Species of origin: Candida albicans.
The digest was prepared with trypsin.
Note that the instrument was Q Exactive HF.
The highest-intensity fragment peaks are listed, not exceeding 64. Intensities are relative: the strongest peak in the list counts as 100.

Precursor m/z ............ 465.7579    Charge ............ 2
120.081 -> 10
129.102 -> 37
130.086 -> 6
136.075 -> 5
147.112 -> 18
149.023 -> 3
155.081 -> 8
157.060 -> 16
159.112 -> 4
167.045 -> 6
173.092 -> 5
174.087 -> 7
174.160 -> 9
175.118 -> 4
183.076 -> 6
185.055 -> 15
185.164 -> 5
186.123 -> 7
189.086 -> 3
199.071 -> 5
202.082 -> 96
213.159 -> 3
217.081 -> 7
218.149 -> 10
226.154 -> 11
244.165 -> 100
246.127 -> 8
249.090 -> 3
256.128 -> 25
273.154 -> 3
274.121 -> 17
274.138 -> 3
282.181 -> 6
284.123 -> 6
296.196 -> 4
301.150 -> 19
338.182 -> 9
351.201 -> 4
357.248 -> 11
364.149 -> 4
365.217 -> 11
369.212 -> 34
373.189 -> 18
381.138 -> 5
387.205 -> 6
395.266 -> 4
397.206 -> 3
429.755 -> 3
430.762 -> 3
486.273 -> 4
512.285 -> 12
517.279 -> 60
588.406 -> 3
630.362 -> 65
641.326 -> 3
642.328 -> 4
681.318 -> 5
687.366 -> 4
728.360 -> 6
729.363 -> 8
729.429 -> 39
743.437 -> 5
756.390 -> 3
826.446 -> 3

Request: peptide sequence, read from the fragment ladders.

The uncharged mass of the precursor at m/z 465.7579 (2+) is 929.501 Da.

y series from the C-terminal end, starting value H2O + H+ (19.018):
y1 147.112: +128.094 = K
y2 244.165: +97.053 = P
y3 357.248: +113.083 = L/I
y4 517.279: +160.031 = C(+57.02)
y5 630.362: +113.083 = L/I
y6 729.429: +99.067 = V
Gap between the last y ion and the whole peptide (MH+): 201.08 = perhaps N + S (order unknown)

b ladder from the N-terminus, baseline proton = 1.007:
b2 202.082: +201.075 = perhaps N + S (order unknown)
b3 301.150: +99.068 = V

That gives (201.075 Da)VLC[+57.0215]LPK; these steps do not settle the rest. Each L may be isoleucine.

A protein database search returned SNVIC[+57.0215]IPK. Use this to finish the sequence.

Gap 201.075 -> SN (201.075)
Whole peptide: calculated 929.500 Da, measured 929.501.

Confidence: almost certain, 99%
Explained peaks: y1-H2O (129.102), y1-NH3 (130.086), y1 (147.112), a2 (174.087), b2-NH3 (185.055), int. VI-CO (185.164), b2 (202.082), int. VI (213.159), y2-H2O (226.154), y2 (244.165), int. IC[+57.0215]-CO (246.127), a3 (273.154), int. IC[+57.0215] (274.121), b3-NH3 (284.123), b3 (301.150), y3 (357.248), y6^2+ (365.217), int. VIC[+57.0215] (373.189), int. IC[+57.0215]I (387.205), b4-NH3 (397.206), int. VIC[+57.0215]I (486.273), y4 (517.279), y5 (630.362), y6 (729.429), y7-NH3 (826.446)